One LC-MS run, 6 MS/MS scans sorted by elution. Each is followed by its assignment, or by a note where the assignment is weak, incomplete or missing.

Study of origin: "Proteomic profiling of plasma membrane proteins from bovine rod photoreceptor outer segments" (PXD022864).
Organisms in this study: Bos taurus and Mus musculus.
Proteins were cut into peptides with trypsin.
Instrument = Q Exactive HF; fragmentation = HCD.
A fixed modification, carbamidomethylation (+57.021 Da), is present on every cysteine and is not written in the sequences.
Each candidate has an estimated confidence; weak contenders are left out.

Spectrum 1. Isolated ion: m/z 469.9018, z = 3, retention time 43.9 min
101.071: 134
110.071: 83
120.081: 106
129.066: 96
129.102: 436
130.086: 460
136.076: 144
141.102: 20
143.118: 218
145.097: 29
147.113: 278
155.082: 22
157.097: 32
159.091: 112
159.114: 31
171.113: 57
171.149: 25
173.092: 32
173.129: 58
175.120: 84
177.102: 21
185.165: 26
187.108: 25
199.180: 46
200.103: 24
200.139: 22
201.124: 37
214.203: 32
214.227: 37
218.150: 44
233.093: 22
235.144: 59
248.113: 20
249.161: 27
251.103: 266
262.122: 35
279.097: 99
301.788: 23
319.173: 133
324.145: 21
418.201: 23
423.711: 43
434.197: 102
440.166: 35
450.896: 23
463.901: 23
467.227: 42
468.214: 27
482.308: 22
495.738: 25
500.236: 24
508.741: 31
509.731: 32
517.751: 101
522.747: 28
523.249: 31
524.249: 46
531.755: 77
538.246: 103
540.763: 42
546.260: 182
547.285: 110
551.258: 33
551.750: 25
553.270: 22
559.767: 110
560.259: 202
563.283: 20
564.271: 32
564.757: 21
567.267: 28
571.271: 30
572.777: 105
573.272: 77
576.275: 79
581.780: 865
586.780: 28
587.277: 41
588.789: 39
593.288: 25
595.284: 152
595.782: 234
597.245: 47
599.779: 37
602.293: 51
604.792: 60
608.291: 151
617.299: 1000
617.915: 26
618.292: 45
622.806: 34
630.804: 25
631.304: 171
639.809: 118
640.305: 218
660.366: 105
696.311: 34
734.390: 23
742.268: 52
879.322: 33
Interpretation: KATVDM[+31.9898]LQAEGGR
Confidence: 0.35
Next best: something unlisted (0.65)
What each peak is: y(6) 617.30, y(11)-H2O++ 595.78, y(12)++ 640.31, y(12)-H2O++ 631.30, b(12)-H2O++ 608.29, imm. Q 101.07, y(1) 175.12, y(11)++ 604.79, b(11)++ 588.79, b(10)-H2O++ 551.26, b(10)-NH3++ 551.75, precursor-H2O+++ 463.90, y(4) 418.20, b(2) 200.14

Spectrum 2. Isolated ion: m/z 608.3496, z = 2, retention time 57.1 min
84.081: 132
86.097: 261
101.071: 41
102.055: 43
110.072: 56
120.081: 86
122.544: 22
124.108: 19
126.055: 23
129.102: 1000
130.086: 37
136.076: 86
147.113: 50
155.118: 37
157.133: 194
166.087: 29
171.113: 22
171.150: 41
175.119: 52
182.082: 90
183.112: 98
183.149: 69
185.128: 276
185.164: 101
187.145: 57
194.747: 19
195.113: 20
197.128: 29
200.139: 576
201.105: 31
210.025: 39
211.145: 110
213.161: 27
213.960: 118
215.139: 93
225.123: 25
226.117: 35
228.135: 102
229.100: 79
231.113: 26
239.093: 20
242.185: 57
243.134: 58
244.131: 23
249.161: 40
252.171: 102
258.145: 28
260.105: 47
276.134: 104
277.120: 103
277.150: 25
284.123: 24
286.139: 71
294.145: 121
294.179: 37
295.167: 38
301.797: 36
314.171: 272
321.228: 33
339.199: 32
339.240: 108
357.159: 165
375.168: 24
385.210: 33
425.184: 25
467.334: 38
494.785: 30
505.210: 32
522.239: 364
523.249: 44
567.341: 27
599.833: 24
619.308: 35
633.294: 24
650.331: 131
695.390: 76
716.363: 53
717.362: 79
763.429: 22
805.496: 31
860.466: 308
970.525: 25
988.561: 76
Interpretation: NLKPIKPMQF
Confidence: 0.99
Share of listed intensity explained: 41% | Residues the ladder does not order: N1-L2
What each peak is: a(2) 200.14, y(4) 522.24, y(7) 860.47, imm. L/I 86.10, int(PMQ) 357.16, imm. K-NH3 84.08, y(5) 650.33, y(2) 294.15, int(LKP) 339.24, y(2)-H2O 276.13, y(2)-NH3 277.12, b(2) 228.14, imm. F 120.08, int(PIKPMQ) 695.39, y(8) 988.56, imm. Q 101.07, int(KPIK) 467.33, y(4)-NH3 505.21, b(3)-NH3 339.20, y(8)++ 494.79, y(1) 166.09, y(3) 425.18, y(5)-NH3 633.29, precursor-NH3++ 599.83, y(6) 763.43

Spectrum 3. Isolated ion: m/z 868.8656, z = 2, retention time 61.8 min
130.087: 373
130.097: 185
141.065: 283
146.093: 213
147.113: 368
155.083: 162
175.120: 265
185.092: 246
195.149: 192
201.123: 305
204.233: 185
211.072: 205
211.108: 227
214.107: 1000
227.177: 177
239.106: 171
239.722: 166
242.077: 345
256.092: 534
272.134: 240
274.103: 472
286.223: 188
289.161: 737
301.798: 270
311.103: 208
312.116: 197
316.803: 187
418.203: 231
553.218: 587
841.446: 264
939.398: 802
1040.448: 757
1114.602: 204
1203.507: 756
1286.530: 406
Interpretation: GTDIM[+15.9949]YTGTLDCW[+31.9898]R
Confidence: 0.40
Next best: something unlisted (0.60)
What each peak is: y(7) 939.40, y(8) 1040.45, y(9) 1203.51, y(3) 553.22, b(3)-H2O 256.09, b(3) 274.10, b(2)-H2O 141.07, y(1) 175.12

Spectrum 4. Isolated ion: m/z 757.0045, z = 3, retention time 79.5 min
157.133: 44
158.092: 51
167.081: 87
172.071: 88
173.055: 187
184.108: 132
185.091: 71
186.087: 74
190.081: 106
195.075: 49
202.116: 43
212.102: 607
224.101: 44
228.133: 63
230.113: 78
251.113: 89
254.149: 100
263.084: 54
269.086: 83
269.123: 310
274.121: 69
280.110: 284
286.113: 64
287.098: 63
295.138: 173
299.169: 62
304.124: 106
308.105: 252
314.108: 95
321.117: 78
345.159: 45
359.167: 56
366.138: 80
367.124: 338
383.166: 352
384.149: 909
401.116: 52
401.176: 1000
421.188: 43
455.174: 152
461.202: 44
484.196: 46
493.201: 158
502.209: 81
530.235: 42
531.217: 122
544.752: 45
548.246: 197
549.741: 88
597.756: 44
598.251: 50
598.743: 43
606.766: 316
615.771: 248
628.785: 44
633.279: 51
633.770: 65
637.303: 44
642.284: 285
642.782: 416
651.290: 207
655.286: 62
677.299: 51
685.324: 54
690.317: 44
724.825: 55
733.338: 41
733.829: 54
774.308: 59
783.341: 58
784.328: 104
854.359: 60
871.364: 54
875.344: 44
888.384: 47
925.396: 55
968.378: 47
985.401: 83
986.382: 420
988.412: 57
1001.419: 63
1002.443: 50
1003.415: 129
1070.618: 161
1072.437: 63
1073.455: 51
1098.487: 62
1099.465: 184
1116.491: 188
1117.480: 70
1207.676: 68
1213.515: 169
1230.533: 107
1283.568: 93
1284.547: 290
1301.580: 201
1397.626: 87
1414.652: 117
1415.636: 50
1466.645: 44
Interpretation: QTFTGHESDINAICFFPNGN
Confidence: 0.99
Share of listed intensity explained: 75% | Residues the ladder does not order: Q1-T2, F3-S8, C14-F15, G19-N20
What each peak is: y(4) 401.18, y(4)-NH3 384.15, b(2)-H2O 212.10, b(9)-NH3 986.38, b(12)-NH3++ 642.78, y(4)-H2O 383.17, b(11)-H2O++ 606.77, int(PNG) 269.12, b(12)-NH3 1284.55, b(12)-H2O++ 642.28, int(CF-CO) 280.11, int(CF) 308.11, b(11)++ 615.77, b(12)++ 651.29, b(12) 1301.58, y(5) 548.25, b(10) 1116.49, y(2)-NH3 173.06, b(10)-NH3 1099.47, b(11)-NH3 1213.52, b(9)-H2O++ 493.20, int(CFF) 455.17, b(9) 1003.42, y(5)-NH3 531.22, b(13) 1414.65, b(11) 1230.53, y(2) 190.08, y(3) 304.12, b(7)-NH3 784.33, b(12)-H2O 1283.57, b(10)-H2O++ 549.74, y(2)-H2O 172.07, b(13)-NH3 1397.63, b(9)-H2O 985.40, b(9)++ 502.21, b(2) 230.11, int(NA) 186.09, int(IC) 274.12, y(3)-H2O 286.11, int(IN) 228.13, y(3)-NH3 287.10, b(6)-NH3 655.29, int(INA) 299.17, b(10)-H2O 1098.49, b(7)-H2O 783.34, b(3)-H2O 359.17, b(8)-NH3 871.36, int(NA-CO) 158.09, b(8) 888.38, int(AIC) 345.16, b(4)-NH3 461.20, int(ICF) 421.19, a(2) 202.12

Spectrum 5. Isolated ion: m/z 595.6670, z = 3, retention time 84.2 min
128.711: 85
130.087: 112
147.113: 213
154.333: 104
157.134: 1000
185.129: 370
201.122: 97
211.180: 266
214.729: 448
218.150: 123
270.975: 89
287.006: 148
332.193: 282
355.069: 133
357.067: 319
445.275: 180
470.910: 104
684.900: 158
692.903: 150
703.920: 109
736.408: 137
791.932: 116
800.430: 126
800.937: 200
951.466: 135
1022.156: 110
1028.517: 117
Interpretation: ALESP[+15.9949]ERPFLAILGGAK
Confidence: 0.20
Next best: ALESPERP[+15.9949]FLAILGGAK (0.20); something unlisted (0.60)
What each peak is, taking the likeliest candidate: a(2) 157.13, b(2) 185.13, y(4) 332.19, y(1) 147.11, y(15)++ 800.94, y(5) 445.28, y(13)++ 692.90, y(14)++ 736.41, y(2) 218.15, y(15)-H2O++ 791.93, y(1)-NH3 130.09, y(2)-NH3 201.12

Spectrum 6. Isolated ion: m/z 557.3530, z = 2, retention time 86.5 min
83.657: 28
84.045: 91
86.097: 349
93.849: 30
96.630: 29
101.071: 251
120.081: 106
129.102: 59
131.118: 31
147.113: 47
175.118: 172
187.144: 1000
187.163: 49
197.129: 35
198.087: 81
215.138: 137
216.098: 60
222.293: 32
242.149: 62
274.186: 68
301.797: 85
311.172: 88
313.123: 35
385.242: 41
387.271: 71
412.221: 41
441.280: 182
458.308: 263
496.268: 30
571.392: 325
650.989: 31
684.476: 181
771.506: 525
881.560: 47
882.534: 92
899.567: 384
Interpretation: TLQSILAIVR
Confidence: 0.99
Share of listed intensity explained: 87% | Residues the ladder does not order: T1-L2
What each peak is: a(2) 187.14, y(7) 771.51, y(8) 899.57, imm. L/I 86.10, y(5) 571.39, y(4) 458.31, imm. Q 101.07, y(4)-NH3 441.28, y(6) 684.48, y(1) 175.12, b(2) 215.14, y(8)-NH3 882.53, imm. Q-NH3 84.05, int(QS-H2O) 198.09, y(3) 387.27, y(2) 274.19, int(LQ) 242.15, int(QS) 216.10, y(8)-H2O 881.56, b(4)-H2O 412.22, int(SILA) 385.24, b(2)-H2O 197.13